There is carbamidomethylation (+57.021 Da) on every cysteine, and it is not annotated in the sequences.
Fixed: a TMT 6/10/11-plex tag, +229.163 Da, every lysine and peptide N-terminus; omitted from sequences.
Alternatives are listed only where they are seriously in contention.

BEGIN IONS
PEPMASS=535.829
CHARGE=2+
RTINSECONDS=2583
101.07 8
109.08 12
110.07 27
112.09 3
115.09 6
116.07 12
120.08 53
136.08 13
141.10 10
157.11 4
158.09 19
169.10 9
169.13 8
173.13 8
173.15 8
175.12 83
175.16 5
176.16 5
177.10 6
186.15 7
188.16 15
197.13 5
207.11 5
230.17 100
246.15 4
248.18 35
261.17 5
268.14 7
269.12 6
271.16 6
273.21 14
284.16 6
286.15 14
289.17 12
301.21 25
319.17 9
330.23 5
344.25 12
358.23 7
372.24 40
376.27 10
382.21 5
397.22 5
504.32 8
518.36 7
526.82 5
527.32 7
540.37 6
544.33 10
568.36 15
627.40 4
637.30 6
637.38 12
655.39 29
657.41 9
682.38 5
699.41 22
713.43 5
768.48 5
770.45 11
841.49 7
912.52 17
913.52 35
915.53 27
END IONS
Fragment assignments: {"101.07": "Imm-Q", "112.09": "Imm-R-NH3", "157.11": "y1-H2O", "158.09": "y1-NH3", "175.12": "y1", "230.17": "whole tag", "273.21": "a1", "284.16": "int(PVS)", "286.15": "y2-NH3", "301.21": "b1", "344.25": "a2", "372.24": "b2", "526.82": "precursor-H2O^2+", "527.32": "precursor-NH3^2+", "540.37": "a4", "568.36": "b4", "627.40": "a5", "637.38": "b5-H2O", "655.39": "b5", "682.38": "y6-NH3", "699.41": "y6", "768.48": "b6", "770.45": "y7"}
Proposed peptide: AAPVSIQR, strong
PTMs: only the fixed ones | Calculated mass: 1069.6447 Da | Matched intensity: 50% | Observed mass: 1069.643 Da | Order taken from the database: P3-V4

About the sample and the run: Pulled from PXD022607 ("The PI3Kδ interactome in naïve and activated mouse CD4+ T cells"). Biological source: Mus musculus. Recorded for this sample: material: CD4+ T cell blasts; extract: streptavidin affinity purification; mixed: p110δ-AviTag vs control pull-down, unstimulated vs TCR-stimulated. Digested with trypsin. Fragmentation was carried out by HCD, with Q Exactive Plus as the instrument.